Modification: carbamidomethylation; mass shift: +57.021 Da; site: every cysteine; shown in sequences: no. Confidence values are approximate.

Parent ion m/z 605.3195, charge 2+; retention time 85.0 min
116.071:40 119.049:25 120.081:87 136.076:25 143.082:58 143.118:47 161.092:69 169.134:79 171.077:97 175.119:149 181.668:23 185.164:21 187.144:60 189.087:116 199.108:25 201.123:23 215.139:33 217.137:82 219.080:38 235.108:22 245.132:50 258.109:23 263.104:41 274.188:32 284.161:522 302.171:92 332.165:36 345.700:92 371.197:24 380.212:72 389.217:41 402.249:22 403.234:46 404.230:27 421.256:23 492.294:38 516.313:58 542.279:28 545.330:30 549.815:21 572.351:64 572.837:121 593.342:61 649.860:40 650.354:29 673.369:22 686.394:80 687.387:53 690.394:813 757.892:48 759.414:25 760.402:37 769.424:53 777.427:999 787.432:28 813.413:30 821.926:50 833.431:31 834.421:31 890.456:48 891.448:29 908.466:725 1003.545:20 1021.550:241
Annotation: 120.081 imm F, 161.092 a2, 171.077 b2-H2O, 175.119 y1, 187.144 int(TL-CO), 189.087 b2, 199.108 int(PT), 215.139 int(TL), 217.137 int(LM-CO), 219.080 int(MS), 245.132 int(LM), 274.188 y2, 284.161 b3-H2O, 302.171 b3, 332.165 int(LMS), 345.700 y6²⁺, 380.212 y7-H2O²⁺, 389.217 y7²⁺, 404.230 y3-NH3, 421.256 y3, 492.294 y4, 593.342 y5, 673.369 y6-NH3, 690.394 y6, 759.414 y7-H2O, 760.402 y7-NH3, 777.427 y7, 890.456 y8-H2O, 891.448 y8-NH3, 908.466 y8, 1003.545 y9-H2O, 1021.550 y9
Likeliest peptide: STLMSPTAFVR
Confidence: firm, 99%
Formula: C53H88N14O16S
Precursor error: +1.7 ppm
Matched intensity: 79%
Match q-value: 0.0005
Source protein: Acyl-AMP synthetase (fadD31, I6Y7V6)
Species: Mycobacterium tuberculosis
Measured neutral mass: 1208.624 Da
Peptide ends: one end was not made by the enzyme
Stretches of unproven order: S1-T2

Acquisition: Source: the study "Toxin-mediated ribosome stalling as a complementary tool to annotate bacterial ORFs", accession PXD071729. The analysed material came from Mycobacterium tuberculosis H37Rv. Enzymatic digestion was performed using trypsin. The measurements were made on Orbitrap Eclipse.